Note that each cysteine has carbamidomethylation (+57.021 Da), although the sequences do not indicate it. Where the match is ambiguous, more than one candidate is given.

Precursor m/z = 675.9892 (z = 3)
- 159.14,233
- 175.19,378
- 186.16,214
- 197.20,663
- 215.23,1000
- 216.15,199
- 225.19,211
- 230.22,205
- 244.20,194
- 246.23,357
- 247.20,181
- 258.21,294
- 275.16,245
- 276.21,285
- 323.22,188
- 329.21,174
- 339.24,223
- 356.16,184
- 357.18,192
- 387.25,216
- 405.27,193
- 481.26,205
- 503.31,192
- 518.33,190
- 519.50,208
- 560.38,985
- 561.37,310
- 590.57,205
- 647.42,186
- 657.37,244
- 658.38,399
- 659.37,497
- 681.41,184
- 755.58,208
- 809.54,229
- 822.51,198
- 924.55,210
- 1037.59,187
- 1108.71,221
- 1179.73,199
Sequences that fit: {"EINCSNEAALDKYIEEK": 0.99}
Modified residues: only the fixed ones
Elemental formula: C85H136N22O33S
Calculated monoisotopic mass: 2024.9361 Da
Share of listed intensity explained: 43%
Backbone bonds with an ion: 11 of 16
From protein: Uncharacterized protein (Tb11.02.2530, Q385S6)
Location: 62-78
Measured neutral mass: 2024.946 Da
Order not shown by the fragments: E1-N3, S5-E7, E16-K17
Identified fragments:
- 159.14,233 [?]
- 175.19,378 [?]
- 186.16,214 [?]
- 197.20,663 [?]
- 215.23,1000 [a2]
- 216.15,199 [?]
- 225.19,211 [b2-18]
- 230.22,205 [?]
- 244.20,194 [?]
- 246.23,357 [?]
- 247.20,181 [?]
- 258.21,294 [y2-18]
- 275.16,245 [?]
- 276.21,285 [y2]
- 323.22,188 [?]
- 329.21,174 [a3]
- 339.24,223 [b3-18]
- 356.16,184 [?]
- 357.18,192 [b3]
- 387.25,216 [y3-18]
- 405.27,193 [y3]
- 481.26,205 [?]
- 503.31,192 [?]
- 518.33,190 [y4]
- 519.50,208 [y8^2]
- 560.38,985 [?]
- 561.37,310 [?]
- 590.57,205 [y10^2]
- 647.42,186 [?]
- 657.37,244 [?]
- 658.38,399 [?]
- 659.37,497 [?]
- 681.41,184 [y5]
- 755.58,208 [y13^2]
- 809.54,229 [y6]
- 822.51,198 [?]
- 924.55,210 [y7]
- 1037.59,187 [y8]
- 1108.71,221 [y9]
- 1179.73,199 [y10]

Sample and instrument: Sampled organism(s): Trypanosoma brucei. Experimental condition: strain: procyclic form 29-13; material: mitochondrial extract; extract: streptavidin pulldown of biotinylated proteins; genotype: parental (no TurboID). Protease used: trypsin. Spectra were acquired by HCD fragmentation; the instrument was Orbitrap Fusion Lumos. MS2 resolution: low (0.5 m/z tolerance).